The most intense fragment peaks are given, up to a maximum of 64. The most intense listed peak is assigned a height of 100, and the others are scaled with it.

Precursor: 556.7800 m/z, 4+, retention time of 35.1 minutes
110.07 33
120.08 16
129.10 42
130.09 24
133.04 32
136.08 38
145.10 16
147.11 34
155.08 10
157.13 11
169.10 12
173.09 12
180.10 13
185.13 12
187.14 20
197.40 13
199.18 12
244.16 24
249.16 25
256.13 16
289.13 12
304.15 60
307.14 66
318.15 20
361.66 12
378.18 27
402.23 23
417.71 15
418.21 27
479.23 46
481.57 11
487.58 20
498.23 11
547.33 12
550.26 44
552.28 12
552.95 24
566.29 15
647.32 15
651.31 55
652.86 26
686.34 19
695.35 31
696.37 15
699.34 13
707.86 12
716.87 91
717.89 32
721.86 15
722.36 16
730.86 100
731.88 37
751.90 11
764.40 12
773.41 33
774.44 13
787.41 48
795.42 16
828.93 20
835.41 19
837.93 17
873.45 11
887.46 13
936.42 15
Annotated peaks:
  110.07 Imm-H
  129.10 y1-18
  130.09 y1-17
  133.04 Imm-C(cam)
  145.10 internal TA-28
  147.11 y1
  155.08 internal TA-18
  157.13 internal AL-28
  173.09 internal TA
  185.13 internal AL
  256.13 internal PSA
  289.13 y2-18
  307.14 y2
  318.15 b5^2
  361.66 b6^2
  378.18 y3
  479.23 y4
  487.58 b13^3
  498.23 b4
  550.26 y5
  552.28 prec-18^4
  651.31 y6
  686.34 b12-18^2
  695.35 b12^2
  721.86 b13-18^2
  722.36 b13-18^2 iso1
  730.86 b13^2
  751.90 y14^2
  764.40 y7
  787.41 b14^2
  795.42 y15^2
  828.93 b15-18^2
  837.93 b15^2
  873.45 b16^2
  936.42 b8
Putative peptide: [Gln->pyro-Glu]-QRETHSVDRLPSALTATAC[Carbamidomethyl]K
P(correct): 0.99
Other contenders: none in contention
Mods: cyclisation to pyroglutamate on the N-terminus and carbamidomethylation on C19
Elemental formula: C92H154N30O32S
Theoretical neutral mass: 2223.1066 Da
Precursor error: -7.1 ppm
Protein: La-related protein 4B (LARP4B, Q92615)
Position in protein: 615-634
Taxon: Homo sapiens
Order taken from the database: Q1-T4, V7-D8, R9-S12

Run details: organism=Homo sapiens. The protease used was trypsin. Spectra were acquired by HCD fragmentation.